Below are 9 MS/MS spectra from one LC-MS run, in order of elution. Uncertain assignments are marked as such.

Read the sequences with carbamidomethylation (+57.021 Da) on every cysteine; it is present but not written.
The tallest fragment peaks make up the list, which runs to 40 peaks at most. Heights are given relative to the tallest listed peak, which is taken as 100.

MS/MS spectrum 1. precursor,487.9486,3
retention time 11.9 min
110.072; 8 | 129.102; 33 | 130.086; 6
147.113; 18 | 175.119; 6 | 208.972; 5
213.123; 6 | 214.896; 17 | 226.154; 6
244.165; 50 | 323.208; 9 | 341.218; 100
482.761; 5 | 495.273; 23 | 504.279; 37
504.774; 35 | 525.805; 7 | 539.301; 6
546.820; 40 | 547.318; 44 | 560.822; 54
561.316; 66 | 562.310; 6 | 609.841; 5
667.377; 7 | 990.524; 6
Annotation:
  147.113 y1 +K
  244.165 y2 +P
  341.218 y3 +P
  504.774 b8²⁺
  561.316 b9²⁺ +I
  609.841 b10²⁺ +P
  129.102 y1-H2O
  130.086 y1-NH3
  226.154 y2-H2O
  323.208 y3-H2O
  990.524 b8-H2O
  110.072 Imm-H
First choice: RRHQQ[Deamidated]TVTIPPK 40% or RRHQ[Deamidated]QTVTIPPK 35% or anything else 25%
Localization is not certain.

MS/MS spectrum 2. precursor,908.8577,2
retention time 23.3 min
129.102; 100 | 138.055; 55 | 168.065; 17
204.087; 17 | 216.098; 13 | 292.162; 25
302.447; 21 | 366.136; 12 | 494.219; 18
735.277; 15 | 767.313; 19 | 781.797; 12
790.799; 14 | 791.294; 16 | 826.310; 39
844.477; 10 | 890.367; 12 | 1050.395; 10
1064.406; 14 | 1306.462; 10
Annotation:
  890.367 y8
  1050.395 y9 +C
  292.162 b2 +KY
  494.219 b4 +SD
  767.313 b7 +ASD
  1064.406 b9 +CH
  790.799 b14²⁺
  826.310 b15²⁺ +A
  735.277 y7-H2O
  1306.462 y12-NH3
  781.797 b14-H2O²⁺
  791.294 b14²⁺ iso1
First choice: KYSDASDCHGEDSQAF 90%
Formula: C74H105N21O31S
Calculated mass: 1815.7006 Da
Peptide ends: one end was not made by the enzyme

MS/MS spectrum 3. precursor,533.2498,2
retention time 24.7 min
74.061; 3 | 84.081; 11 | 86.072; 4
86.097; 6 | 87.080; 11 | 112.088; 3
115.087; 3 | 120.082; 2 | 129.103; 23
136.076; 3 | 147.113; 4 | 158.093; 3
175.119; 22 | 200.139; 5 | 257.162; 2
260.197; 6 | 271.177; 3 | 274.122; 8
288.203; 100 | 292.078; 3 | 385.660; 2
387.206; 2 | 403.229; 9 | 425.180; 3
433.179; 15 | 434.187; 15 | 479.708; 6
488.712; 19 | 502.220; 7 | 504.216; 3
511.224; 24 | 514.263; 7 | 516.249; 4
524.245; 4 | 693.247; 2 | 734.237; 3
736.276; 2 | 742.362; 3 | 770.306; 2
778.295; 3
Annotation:
  175.119 y1 +R
  288.203 y2 +L
  403.229 y3 +D
  200.139 b2 +AK
  778.295 b7
  158.093 y1-NH3
  271.177 y2-NH3
  524.245 precursor-H2O²⁺
  84.081 Imm-K-NH3
  86.097 Imm-L/I
  112.088 Imm-R-NH3
First choice: AKPALEDLR and an iron(III) ion in place of three protons (+52.911 Da), position not fixed by the fragments 90%

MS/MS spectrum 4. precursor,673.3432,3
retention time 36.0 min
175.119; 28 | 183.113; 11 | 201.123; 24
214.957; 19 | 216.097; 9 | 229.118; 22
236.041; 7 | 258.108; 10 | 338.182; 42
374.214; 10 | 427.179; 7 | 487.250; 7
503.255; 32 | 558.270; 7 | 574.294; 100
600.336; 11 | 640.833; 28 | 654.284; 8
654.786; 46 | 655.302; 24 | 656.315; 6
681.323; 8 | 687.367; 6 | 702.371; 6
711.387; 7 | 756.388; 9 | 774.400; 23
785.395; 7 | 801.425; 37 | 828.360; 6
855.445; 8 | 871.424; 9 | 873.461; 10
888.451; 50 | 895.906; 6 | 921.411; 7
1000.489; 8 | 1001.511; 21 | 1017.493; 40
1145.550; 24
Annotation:
  175.119 y1 +R
  374.214 y3 +QA
  503.255 y4 +Q[Deamidated]
  574.294 y5 +A
  801.425 y7 +QV
  888.451 y8 +S
  1017.493 y9 +E
  1145.550 y10 +Q
  487.250 b5
  600.336 b6 +L
  687.367 b7 +S
  774.400 b8 +S
  873.461 b9 +V
  871.424 y8-NH3
  756.388 b8-H2O
  855.445 b9-H2O
  183.113 LS-H2O internal
  201.123 LS internal
  216.097 SQ internal
  258.108 QE internal
First choice: TAKDALSSVQESQVAQ[Deamidated]QAR 90% or TAKDALSSVQESQVAQQ[Deamidated]AR 5%
Localization is not certain.
Formula: C82H140N26O33
Calculated mass: 2017.0076 Da

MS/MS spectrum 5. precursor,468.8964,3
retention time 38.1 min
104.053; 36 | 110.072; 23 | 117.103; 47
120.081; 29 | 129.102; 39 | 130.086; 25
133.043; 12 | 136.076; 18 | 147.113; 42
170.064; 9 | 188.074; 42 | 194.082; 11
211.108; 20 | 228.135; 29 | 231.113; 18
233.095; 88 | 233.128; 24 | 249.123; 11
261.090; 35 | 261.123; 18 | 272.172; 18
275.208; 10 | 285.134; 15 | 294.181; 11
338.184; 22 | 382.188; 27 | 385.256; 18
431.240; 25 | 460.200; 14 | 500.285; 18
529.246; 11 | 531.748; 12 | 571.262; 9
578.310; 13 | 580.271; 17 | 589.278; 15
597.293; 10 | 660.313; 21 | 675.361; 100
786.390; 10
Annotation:
  147.113 y1 +K
  275.208 y2 +K
  589.278 y9²⁺
  228.135 b2 +VQ
  129.102 y1-H2O
  130.086 y1-NH3
  385.256 y3-H2O
  531.748 y8-H2O²⁺
  580.271 y9-H2O²⁺
  211.108 b2-NH3
  120.081 Imm-F
  136.076 Imm-Y
First choice: VQPYLDDFQKK with an aluminium ion in place of three protons (+23.958 Da) (unlocalised) 40% or anything else 60%

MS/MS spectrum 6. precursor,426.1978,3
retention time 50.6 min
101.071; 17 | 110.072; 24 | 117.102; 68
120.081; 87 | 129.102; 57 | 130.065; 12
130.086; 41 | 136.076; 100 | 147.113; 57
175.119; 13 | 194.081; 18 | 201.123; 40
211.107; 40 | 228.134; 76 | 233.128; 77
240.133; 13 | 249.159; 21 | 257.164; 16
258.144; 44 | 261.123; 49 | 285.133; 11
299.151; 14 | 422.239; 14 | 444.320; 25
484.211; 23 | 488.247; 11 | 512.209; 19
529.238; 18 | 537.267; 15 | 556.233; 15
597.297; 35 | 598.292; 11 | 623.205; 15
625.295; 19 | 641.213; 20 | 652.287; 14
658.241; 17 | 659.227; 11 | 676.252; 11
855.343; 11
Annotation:
  147.113 y1 +K
  422.239 y3 +FQ
  537.267 y4 +D
  676.252 y5 +D[Cation:Al]
  228.134 b2 +VQ
  488.247 b4 +PY
  855.343 b7 +LD[Cation:Al]D
  129.102 y1-H2O
  130.086 y1-NH3
  258.144 y2-NH3
  658.241 y5-H2O
  659.227 y5-NH3
  211.107 b2-NH3
  233.128 PY-CO internal
  261.123 PY internal
  101.071 Imm-Q
  120.081 Imm-F
  136.076 Imm-Y
First choice: VQPYLDDFQK and an aluminium ion in place of three protons (+23.958 Da), position not fixed by the fragments 90%

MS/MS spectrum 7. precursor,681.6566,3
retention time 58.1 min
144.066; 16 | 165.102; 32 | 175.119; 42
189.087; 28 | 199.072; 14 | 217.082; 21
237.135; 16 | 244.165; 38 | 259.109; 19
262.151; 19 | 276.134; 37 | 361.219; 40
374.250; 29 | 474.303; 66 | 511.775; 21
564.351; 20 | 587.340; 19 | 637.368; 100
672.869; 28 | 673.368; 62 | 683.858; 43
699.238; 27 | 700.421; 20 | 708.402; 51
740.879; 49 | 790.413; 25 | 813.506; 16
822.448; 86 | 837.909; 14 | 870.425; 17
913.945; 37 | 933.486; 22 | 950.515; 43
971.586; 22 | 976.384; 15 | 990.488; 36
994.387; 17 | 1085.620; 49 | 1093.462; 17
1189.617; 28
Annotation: none made
First choice: no confident match

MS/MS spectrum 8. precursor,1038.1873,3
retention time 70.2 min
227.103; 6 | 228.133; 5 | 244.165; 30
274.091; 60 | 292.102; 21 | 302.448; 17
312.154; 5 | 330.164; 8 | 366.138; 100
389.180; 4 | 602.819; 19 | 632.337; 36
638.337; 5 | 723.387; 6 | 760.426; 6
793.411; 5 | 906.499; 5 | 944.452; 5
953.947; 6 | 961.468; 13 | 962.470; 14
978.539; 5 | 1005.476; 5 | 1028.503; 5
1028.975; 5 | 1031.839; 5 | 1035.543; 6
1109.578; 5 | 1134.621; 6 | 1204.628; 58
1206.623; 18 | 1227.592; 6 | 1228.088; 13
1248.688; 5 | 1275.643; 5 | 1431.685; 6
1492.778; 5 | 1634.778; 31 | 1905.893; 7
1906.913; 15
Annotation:
  244.165 y2 +PK
  632.337 y5 +PYQ
  760.426 y6 +K
  978.539 y8 +FA
  1204.628 y10 +PE
  602.819 y10²⁺
  638.337 y11²⁺ +A
  1228.088 y21²⁺
  330.164 b3 +ESI
  793.411 b7
  906.499 b8 +I
  1035.543 b9 +E
  1134.621 b10 +V
  953.947 b17²⁺
  312.154 b3-H2O
  1031.839 precursor-NH3³⁺
  389.180 PYQ internal
First choice: ESIVQVHIEVLDEN[Deamidated]DNAPEFAKPYQPK selected as M+2 40% or ESIVQVHIEVLDENDN[Deamidated]APEFAKPYQPK selected as M+2 40% or ESIVQVHIEVLDENDNAPEFAKPYQPK selected as M+3 10%
The extra dalton could be deamidation or an isotope peak.

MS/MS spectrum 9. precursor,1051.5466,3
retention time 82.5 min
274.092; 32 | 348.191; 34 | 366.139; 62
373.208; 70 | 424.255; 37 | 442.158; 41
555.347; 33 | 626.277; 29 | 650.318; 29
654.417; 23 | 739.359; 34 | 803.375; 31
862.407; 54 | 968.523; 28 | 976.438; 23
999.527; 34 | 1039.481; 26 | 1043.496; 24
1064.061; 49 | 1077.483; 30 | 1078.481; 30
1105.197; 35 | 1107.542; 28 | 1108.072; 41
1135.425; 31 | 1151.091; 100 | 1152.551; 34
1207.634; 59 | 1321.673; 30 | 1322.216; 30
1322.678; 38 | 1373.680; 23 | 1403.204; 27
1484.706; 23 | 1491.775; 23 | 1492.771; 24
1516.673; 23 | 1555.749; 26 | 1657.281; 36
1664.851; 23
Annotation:
  373.208 y3 +PQ[Deamidated]K
  1664.851 y15
  1064.061 y19²⁺
  1151.091 y21²⁺ +SS
  1207.634 y22²⁺ +I
  1321.673 y24²⁺ +DL
  1403.204 y25²⁺ +Y
  348.191 b3 +ALY
  626.277 b5 +YD
  739.359 b6 +L
  442.158 YYD internal
First choice: ALYYDLISSPDIHGTYKELLDTVTAPQ[Deamidated]K 50% or anything else 50%

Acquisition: The sample was sourced from Homo sapiens. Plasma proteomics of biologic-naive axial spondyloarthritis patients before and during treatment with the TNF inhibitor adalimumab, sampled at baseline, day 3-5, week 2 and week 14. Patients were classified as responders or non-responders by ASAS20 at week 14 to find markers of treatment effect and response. Plasma depleted of six abundant proteins (Hu6 affinity cartridge), short SDS-PAGE migration, single band excised, trypsin digestion, label-free LC-MS/MS on Q Exactive HF. Experimental condition: material: depleted plasma; treatment: adalimumab; clinical group: axial spondyloarthritis, non-responder. Digestion enzyme: trypsin. Data were collected on Q Exactive HF.